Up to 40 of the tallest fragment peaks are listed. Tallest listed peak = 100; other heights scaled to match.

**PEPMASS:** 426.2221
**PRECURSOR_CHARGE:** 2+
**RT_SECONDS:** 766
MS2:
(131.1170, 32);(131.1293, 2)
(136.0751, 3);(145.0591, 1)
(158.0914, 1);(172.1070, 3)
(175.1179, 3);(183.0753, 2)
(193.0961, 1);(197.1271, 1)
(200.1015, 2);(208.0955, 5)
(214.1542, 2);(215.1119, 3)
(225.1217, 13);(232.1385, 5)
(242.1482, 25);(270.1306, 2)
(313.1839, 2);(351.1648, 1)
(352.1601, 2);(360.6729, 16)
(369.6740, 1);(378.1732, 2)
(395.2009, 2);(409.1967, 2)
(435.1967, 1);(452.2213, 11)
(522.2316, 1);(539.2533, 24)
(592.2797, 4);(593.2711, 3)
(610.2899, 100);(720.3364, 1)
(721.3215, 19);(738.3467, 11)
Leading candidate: LQASGYGR, probability 0.99
Mods: none
Precursor error: -0.1 ppm
Share of listed intensity explained: 84%
Bond coverage: 7 of 7
Measured neutral mass: 850.430 Da
Peak annotations:
175.1179  y1
232.1385  y2
395.2009  y3
452.2213  y4
539.2533  y5
270.1306  y5²⁺
610.2899  y6
738.3467  y7
369.6740  y7²⁺
242.1482  b2
313.1839  b3
158.0914  y1-NH3
215.1119  y2-NH3
378.1732  y3-NH3
435.1967  y4-NH3
522.2316  y5-NH3
592.2797  y6-H2O
720.3364  y7-H2O
721.3215  y7-NH3
360.6729  y7-H2O²⁺
225.1217  b2-NH3
214.1542  a2
145.0591  int(SG)
172.1070  int(QA-CO)
200.1015  int(QA)
136.0751  Y immonium

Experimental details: Proteins were cut into peptides with trypsin. Data were collected with HCD fragmentation on Orbitrap Exploris 480.